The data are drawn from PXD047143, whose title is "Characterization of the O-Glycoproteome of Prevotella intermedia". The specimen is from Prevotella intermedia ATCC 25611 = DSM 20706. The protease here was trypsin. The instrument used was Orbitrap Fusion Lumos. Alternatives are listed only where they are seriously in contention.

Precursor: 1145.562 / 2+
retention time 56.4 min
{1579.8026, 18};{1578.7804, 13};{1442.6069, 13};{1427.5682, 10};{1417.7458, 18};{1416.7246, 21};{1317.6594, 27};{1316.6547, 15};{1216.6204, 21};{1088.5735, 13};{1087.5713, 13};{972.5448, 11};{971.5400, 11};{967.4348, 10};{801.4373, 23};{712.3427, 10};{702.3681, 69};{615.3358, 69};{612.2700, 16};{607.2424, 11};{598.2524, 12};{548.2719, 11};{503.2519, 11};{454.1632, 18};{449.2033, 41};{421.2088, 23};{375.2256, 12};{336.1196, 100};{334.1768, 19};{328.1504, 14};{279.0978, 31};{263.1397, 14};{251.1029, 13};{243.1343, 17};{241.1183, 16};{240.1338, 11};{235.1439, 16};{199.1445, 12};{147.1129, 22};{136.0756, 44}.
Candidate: DYGLYVYVTEDGLVSP(+15.99)QIDK (outside chance, 35%); or DYGLYVYVTEDGIVSP(+15.99)QIDK (outside chance, 35%); or something else (outside chance, 30%)
These differ only by I and L, which have the same mass.
Measured neutral mass: 2289.109 Da
Labelled peaks for the leading candidate:
{1579.8026, 18} y14;{1578.7804, 13} ?;{1442.6069, 13} ?;{1427.5682, 10} ?;{1417.7458, 18} ?;{1416.7246, 21} y13;{1317.6594, 27} y12;{1316.6547, 15} ?;{1216.6204, 21} y11;{1088.5735, 13} y10 iso1;{1087.5713, 13} y10;{972.5448, 11} y9;{971.5400, 11} ?;{967.4348, 10} ?;{801.4373, 23} ?;{712.3427, 10} ?;{702.3681, 69} ?;{615.3358, 69} ?;{612.2700, 16} b5;{607.2424, 11} ?;{598.2524, 12} ?;{548.2719, 11} ?;{503.2519, 11} ?;{454.1632, 18} ?;{449.2033, 41} b4;{421.2088, 23} a4;{375.2256, 12} y3;{336.1196, 100} b3;{334.1768, 19} internal YGL;{328.1504, 14} ?;{279.0978, 31} b2;{263.1397, 14} internal YV;{251.1029, 13} a2;{243.1343, 17} ?;{241.1183, 16} ?;{240.1338, 11} ?;{235.1439, 16} internal YV-CO;{199.1445, 12} ?;{147.1129, 22} y1;{136.0756, 44} immonium Y.